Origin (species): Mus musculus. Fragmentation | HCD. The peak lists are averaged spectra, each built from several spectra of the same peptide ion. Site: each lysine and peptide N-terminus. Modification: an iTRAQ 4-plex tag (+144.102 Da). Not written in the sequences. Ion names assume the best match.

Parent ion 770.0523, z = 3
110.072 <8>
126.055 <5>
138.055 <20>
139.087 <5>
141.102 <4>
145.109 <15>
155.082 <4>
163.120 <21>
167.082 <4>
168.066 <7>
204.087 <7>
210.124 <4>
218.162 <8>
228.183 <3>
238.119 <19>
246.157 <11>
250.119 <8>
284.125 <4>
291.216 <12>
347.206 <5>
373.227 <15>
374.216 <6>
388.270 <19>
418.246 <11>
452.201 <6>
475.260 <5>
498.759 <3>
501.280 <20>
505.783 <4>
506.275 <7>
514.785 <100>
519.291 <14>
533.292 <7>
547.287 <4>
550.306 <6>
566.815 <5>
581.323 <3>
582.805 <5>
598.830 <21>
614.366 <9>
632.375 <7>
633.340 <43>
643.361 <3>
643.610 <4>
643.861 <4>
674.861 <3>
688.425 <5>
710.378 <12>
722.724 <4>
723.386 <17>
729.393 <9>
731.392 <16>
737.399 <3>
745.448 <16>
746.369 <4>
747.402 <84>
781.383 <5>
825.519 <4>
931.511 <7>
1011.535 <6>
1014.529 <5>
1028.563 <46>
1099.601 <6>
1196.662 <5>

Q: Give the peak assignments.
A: 291.216 (y1) | 688.425 (y5) | 745.448 (y6) | 373.227 (y6^2) | 931.511 (y8) | 1028.563 (y9) | 514.785 (y9^2) | 1099.601 (y10) | 550.306 (y10^2) | 1196.662 (y11) | 598.830 (y11^2) | 781.383 (y14^2) | 246.157 (b1) | 347.206 (b2) | 418.246 (b3) | 519.291 (b4) | 632.375 (b5) | 747.402 (b6) | 1011.535 (y9-17) | 505.783 (y9-18^2) | 506.275 (y9-17^2) | 633.340 (y12-98^2) | 501.280 (b4-18) | 614.366 (b5-18) | 729.393 (b6-18) | 1014.529 (b9-98) | 218.162 (a1) | 737.399 (p-98^3) | 155.082 (internal PG) | 284.125 (internal PGE) | 145.109 (whole tag)

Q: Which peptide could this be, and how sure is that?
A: TTATLDPTS[+79.9663]PAPGEGPSGRK (probable)

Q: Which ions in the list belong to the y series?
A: y1, y5, y6, y8, y9, y10, y11 and y14.

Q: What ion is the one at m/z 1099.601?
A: Identity of m/z 1099.601: y10 - the last 10 residues (APGEGPSGRK), charge 1+.